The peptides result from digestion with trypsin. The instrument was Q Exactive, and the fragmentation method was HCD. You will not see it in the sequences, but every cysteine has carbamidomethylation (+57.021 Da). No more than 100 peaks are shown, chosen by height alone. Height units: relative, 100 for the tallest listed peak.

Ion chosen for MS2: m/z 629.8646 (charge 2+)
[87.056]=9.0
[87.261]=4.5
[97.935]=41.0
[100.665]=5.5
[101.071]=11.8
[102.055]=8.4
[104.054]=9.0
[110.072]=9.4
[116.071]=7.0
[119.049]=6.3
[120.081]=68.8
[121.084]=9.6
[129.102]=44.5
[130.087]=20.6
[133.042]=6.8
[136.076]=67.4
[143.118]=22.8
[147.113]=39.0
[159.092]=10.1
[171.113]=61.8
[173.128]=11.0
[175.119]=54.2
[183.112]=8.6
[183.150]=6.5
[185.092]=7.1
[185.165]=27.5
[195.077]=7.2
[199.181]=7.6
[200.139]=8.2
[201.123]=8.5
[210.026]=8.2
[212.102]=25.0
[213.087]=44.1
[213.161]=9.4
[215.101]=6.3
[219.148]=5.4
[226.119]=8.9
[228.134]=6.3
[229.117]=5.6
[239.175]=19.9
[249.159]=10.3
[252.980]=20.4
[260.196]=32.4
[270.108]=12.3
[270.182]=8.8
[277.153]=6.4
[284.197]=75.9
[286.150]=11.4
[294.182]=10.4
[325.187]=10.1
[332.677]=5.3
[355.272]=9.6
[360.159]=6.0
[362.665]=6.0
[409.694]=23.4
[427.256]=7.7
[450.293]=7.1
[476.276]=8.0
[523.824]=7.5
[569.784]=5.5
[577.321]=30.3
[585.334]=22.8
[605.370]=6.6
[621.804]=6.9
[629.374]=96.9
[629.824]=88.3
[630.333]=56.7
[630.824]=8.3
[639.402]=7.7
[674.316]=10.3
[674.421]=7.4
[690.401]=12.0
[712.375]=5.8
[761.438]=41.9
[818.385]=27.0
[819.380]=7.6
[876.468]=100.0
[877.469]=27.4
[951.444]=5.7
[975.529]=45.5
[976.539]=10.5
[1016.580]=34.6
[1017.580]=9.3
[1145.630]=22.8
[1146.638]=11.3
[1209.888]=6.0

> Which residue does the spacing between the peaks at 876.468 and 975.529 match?
The gap amounts to 99.061; the matching residue is valine (V) at residue mass 99.068.

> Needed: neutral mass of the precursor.
1257.715 Da, i.e. (m/z − 1.00728) × 2.

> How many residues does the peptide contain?
Residues: 12.

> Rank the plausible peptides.
IGLVDAITTDLK, 0.99

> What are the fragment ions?
129.102 y(1)-H2O, 130.087 y(1)-NH3, 143.118 a(2), 147.113 y(1), 171.113 b(2), 260.196 y(2), 270.182 internal-GLV, 284.197 b(3), 476.276 y(4), 577.321 y(5), 690.401 y(6), 761.438 y(7), 876.468 y(8), 877.469 y(8) 13C, 975.529 y(9), 976.539 y(9) 13C, 1145.630 y(11), 1146.638 y(11) 13C

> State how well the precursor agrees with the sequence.
Using the theoretical m/z of 629.8663, one obtains an error of -2.7 ppm.

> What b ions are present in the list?
b2 and b3.

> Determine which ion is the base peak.
Ion: y(8). m/z: 876.468. Corresponds to the last 8 residues (DAITTDLK), charge 1+.

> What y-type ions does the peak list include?
y1, y2, y4, y5, y6, y7, y8, y9 and y11.